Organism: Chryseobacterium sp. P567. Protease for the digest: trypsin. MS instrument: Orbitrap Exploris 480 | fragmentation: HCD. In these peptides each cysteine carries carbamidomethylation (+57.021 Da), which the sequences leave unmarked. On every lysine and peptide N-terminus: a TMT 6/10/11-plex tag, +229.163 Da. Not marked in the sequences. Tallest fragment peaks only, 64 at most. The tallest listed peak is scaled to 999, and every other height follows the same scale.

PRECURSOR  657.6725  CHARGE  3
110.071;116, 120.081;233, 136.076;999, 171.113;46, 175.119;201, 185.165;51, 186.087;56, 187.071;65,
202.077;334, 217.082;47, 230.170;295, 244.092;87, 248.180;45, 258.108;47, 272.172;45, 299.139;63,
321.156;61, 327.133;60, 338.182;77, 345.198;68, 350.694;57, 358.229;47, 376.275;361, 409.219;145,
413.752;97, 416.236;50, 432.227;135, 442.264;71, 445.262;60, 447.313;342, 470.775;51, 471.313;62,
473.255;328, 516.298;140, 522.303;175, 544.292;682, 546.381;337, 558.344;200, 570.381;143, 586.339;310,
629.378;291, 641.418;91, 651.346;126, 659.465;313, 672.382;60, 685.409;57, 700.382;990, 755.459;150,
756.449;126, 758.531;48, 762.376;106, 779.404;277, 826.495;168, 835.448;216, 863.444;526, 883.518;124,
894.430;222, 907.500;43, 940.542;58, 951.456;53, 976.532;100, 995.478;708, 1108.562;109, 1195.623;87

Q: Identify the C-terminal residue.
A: Arginine [R].

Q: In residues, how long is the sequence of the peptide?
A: Residues: 14.

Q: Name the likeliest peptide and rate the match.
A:
- DQLNYITDQELAYR	0.99

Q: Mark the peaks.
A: 136.08: immonium Y, 175.12: y1+, 217.08: internal-TD, 230.17: intact tag, 244.09: internal-DQ, 258.11: internal-QE, 321.16: y2-NH3+, 338.18: y2+, 345.20: b1+, 409.22: y3+, 445.26: a2+, 473.26: b2+, 522.30: y4+, 558.34: a3+, 586.34: b3+, 651.35: y5+, 672.38: a4+, 700.38: b4+, 762.38: y6-NH3+, 779.40: y6+, 835.45: a5+, 863.44: b5+, 894.43: y7+, 976.53: b6+, 995.48: y8+, 1108.56: y9+